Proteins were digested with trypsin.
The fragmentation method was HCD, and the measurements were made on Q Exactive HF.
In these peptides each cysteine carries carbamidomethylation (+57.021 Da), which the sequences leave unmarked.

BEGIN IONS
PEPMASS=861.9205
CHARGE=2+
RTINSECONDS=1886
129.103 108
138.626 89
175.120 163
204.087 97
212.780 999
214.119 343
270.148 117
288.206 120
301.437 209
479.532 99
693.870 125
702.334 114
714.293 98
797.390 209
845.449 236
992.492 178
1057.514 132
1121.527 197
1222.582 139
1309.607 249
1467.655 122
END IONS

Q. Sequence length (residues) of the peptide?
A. It has 16 residues.

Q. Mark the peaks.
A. 175.120: y1 | 288.206: y2 | 845.449: y7 | 992.492: y8 | 1121.527: y9 | 1222.582: y10 | 1309.607: y11 | 1467.655: y13

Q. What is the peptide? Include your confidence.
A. AALGTSTEM[Oxidation]SQNDIIR (high)